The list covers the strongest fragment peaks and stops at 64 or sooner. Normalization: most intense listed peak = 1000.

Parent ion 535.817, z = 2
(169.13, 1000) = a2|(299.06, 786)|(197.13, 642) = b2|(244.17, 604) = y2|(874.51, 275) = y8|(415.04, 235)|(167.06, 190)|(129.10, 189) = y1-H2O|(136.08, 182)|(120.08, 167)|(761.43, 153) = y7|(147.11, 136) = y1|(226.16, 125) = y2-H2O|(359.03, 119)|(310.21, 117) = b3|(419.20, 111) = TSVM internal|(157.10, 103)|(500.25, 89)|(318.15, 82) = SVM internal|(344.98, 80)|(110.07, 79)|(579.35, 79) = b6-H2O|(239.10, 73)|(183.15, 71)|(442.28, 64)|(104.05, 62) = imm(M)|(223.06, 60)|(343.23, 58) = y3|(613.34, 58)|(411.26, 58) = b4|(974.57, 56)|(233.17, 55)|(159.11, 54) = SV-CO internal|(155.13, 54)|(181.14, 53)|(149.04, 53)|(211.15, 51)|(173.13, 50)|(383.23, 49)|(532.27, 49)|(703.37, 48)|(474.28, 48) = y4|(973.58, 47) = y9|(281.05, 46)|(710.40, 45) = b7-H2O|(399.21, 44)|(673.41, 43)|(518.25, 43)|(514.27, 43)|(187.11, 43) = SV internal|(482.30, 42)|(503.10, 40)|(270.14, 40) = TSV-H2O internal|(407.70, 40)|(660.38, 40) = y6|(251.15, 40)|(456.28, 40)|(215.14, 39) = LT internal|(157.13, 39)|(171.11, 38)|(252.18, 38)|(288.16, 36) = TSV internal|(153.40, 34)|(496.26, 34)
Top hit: PVLTSVMVPK [99%]
Elemental formula: C49H87N11O13S | Explained intensity: 54% | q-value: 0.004 | From protein: Death-inducer obliterator 1 (DIDO1, Q9BTC0) | Order not fixed by the main ion series: S5-V6

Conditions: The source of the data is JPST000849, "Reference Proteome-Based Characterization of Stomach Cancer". organism=Homo sapiens. Sample details: strain: SNU-1; material: cells; health: stomach cancer; fraction: fraction 7. The sample was digested using trypsin. Peptides were fragmented with HCD and the spectra were recorded on Q Exactive.